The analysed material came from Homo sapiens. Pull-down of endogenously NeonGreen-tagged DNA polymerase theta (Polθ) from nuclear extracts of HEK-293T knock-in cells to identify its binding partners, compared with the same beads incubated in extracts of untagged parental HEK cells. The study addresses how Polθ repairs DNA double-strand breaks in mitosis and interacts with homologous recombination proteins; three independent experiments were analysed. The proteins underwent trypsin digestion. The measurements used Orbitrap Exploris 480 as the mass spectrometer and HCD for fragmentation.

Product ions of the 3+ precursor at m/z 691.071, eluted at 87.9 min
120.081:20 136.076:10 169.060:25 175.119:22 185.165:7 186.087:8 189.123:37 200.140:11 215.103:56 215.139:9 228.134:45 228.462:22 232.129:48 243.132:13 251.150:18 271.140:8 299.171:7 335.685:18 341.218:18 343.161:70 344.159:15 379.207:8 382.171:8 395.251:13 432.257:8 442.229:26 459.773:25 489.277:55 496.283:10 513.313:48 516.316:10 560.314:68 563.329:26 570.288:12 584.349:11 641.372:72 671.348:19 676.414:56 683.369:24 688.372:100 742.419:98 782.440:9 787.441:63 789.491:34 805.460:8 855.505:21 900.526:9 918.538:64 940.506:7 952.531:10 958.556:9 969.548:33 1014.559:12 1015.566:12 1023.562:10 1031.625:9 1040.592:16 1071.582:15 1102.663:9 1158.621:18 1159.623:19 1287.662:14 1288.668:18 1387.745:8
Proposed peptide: LHGALALIELANLTGAPLRQ - 99%
Mods: none; Formula: C93H159N27O26; Calculated mass: 2070.1950 Da; Bonds covered: 13 of 19; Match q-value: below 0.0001; Protein: Zinc finger protein 367 (ZNF367, Q7RTV3); Precursor neutral mass: 2070.191 Da
Peak identities: [(513.313, "y4"), (584.349, "y5"), (641.372, "y6"), (742.419, "y7"), (855.505, "y8"), (969.548, "y9"), (1040.592, "y10"), (251.150, "b2"), (379.207, "b4"), (563.329, "b6"), (676.414, "b7"), (789.491, "b8"), (395.251, "b8(2+)"), (918.538, "b9"), (459.773, "b9(2+)"), (1031.625, "b10"), (516.316, "b10(2+)"), (1102.663, "b11"), (496.283, "y4-NH3"), (1023.562, "y10-NH3"), (900.526, "b9-H2O"), (299.171, "int. LAN")]